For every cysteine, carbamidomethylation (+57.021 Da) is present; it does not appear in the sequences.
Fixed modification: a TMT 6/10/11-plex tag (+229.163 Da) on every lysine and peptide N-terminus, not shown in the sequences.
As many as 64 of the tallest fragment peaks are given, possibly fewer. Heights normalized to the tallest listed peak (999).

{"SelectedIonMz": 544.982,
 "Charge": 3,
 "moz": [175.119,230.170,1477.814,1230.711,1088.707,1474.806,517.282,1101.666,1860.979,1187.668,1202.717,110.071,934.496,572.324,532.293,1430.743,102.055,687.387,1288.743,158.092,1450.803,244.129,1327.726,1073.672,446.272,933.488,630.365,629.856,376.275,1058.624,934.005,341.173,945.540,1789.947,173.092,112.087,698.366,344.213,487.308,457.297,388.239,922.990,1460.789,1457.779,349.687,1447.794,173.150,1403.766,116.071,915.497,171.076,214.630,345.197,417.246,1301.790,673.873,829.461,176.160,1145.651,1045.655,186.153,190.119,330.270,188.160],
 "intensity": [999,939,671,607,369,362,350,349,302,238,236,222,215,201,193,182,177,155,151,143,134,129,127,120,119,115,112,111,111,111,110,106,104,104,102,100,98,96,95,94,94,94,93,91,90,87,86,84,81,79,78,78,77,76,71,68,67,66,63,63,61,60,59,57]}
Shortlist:
- DNEKIEASLR [0.99]
Molecular formula: C64[13C]8H123N17[15N]2O23
Calculated monoisotopic mass: 1631.9248 Da
Share of listed intensity explained: 31%
Backbone bonds with an ion: 7 of 9
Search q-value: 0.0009
Measured neutral mass: 1631.924 Da
Assigned peaks: y1 at 175.12; cleaved tag at 230.17; b6 at 1187.67; imm(E) at 102.06; y9 at 1288.74; y1-NH3 at 158.09; b8-H2O at 1327.73; y4 at 446.27; b7++ at 629.86; b5 at 1058.62; b4 at 945.54; imm(R-NH3) at 112.09; b1 at 345.20; y7 at 1045.66

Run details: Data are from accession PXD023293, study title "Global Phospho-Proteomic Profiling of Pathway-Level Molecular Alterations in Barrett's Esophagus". The biological material was derived from Homo sapiens. The sample: material: esophageal biopsy; multiplexed: Barrett's esophagus, paired adjacent normal and non-Barrett's control biopsies. enzyme=trypsin. The mass spectrometer used for acquisition was Q Exactive HF-X. The peak lists were processed by MaxQuant, which moves fragments of known charge to their 1+ m/z.